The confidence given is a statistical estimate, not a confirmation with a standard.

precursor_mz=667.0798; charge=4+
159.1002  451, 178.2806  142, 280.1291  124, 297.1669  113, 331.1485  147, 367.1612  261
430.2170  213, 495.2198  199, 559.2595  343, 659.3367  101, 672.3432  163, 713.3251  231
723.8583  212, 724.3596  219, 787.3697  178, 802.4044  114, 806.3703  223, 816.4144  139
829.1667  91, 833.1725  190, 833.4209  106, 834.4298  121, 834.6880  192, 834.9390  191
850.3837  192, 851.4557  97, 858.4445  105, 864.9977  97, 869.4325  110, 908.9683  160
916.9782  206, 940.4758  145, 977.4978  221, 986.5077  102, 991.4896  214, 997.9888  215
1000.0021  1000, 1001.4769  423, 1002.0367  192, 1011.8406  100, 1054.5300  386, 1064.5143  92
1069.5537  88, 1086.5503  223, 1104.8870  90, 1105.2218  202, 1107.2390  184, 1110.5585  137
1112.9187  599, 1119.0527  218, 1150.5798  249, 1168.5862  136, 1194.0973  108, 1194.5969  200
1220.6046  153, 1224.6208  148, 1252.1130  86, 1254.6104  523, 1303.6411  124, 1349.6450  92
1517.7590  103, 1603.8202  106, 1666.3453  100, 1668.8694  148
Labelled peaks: 159.1002 -> z1 +R; 331.1485 -> z3 +DG; 430.2170 -> z4 +V; 559.2595 -> z5 +E; 672.3432 -> z6 +L; 787.3697 -> z7 +D; 659.3367 -> z11++; 723.8583 -> z12++ +E; 858.4445 -> z15++ +IGV; 908.9683 -> z16++ +T; 977.4978 -> z17++ +H; 1086.5503 -> z19++ +AF; 1150.5798 -> z20++ +Q; 1194.0973 -> z21++ +S; 280.1291 -> c2 +FD; 367.1612 -> c3 +S; 495.2198 -> c4 +Q; 713.3251 -> c6 +AF; 850.3837 -> c7 +H; 1064.5143 -> c9 +TI; 1220.6046 -> c11 +GV; 1349.6450 -> c12 +E; 940.4758 -> c16++; 997.9888 -> c17++ +D; 1054.5300 -> c18++ +L; 1119.0527 -> c19++ +E; 1168.5862 -> c20++ +V; 1254.6104 -> c22++ +DG; 724.3596 -> z12++ isotope; 1194.5969 -> z21++ isotope
Leading candidate: FDSQAFHTIGVEFLNRDLEVDGR (0.99)
Modifications: none
Formula: C118H177N33O38
Calculated monoisotopic mass: 2664.2932 Da
Intensity explained: 50%
Backbone bonds with an ion: 15 of 22
Source protein: Ras-related protein Rab-9B (Rab9b, Q8BHH2)
Residues: 32-54
Species: Mus musculus
Precursor neutral mass: 2664.290 Da

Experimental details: The origin of the sample is Mus musculus. Sample details: material: hippocampal synaptosomes; treatment: DSSO cross-linking. Protein cleavage by trypsin. The instrument in this experiment was LTQ Orbitrap; ions were fragmented by ETD.